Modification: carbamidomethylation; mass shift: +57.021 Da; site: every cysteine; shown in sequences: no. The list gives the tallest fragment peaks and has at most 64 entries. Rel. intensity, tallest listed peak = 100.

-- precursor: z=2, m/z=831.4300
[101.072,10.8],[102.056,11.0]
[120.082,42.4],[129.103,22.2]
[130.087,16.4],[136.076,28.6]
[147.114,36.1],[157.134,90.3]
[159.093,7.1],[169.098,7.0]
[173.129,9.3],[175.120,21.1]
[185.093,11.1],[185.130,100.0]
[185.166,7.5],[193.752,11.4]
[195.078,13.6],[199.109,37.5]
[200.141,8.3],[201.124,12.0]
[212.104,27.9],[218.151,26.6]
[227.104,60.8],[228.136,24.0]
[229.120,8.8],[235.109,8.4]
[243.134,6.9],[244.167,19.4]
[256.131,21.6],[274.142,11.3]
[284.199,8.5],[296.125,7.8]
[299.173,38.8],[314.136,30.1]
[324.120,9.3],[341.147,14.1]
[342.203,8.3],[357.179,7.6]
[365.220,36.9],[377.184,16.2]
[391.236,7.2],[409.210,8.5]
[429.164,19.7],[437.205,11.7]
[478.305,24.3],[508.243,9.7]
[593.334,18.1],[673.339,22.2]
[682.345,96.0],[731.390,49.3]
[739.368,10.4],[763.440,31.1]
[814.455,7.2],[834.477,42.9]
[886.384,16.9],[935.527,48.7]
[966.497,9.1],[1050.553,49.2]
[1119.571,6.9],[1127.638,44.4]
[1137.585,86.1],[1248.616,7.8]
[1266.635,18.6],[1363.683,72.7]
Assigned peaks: {"y1 +K": 147.114, "y2 +A": 218.151, "y3 +F": 365.220, "y4 +I": 478.305, "y5 +D": 593.334, "y7 +GL": 763.440, "y8 +A": 834.477, "y9 +T": 935.527, "y10 +N[Deamidated]": 1050.553, "y11 +S": 1137.585, "y12 +E": 1266.635, "y13 +P": 1363.683, "y13++": 682.345, "y14++ +N": 739.368, "b2 +AL": 185.130, "b3 +N": 299.173, "y1-H2O": 129.103, "y1-NH3": 130.087, "y2-H2O": 200.141, "y2-NH3": 201.124, "y11-H2O": 1119.571, "y12-H2O": 1248.616, "y13-H2O++": 673.339, "b5-NH3": 508.243, "a2": 157.134, "internal-PE-CO": 199.109, "internal-NP": 212.104, "internal-PE": 227.104, "internal-LN": 228.136, "internal-LD": 229.120, "internal-PES-H2O": 296.125, "internal-PES": 314.136, "internal-NPE": 341.147, "internal-LDI": 342.203, "internal-AGLD": 357.179, "internal-PESN[Deamidated]": 429.164, "imm. E": 102.056, "imm. F": 120.082}
Likeliest peptide: ALNPESN[Deamidated]TAGLDIFAK (firm, 99%)
Calculated mass: 1660.8308 Da
Protein: Chloride intracellular channel protein 1 (CLIC1, O00299)
Position in protein: 98-113
Species: Homo sapiens
Order taken from the database: A1-L2, G10-L11

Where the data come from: The sample derives from Homo sapiens. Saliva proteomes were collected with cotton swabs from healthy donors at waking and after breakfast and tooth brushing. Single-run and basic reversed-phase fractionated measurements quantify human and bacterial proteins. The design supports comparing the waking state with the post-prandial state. The fragments were produced by HCD.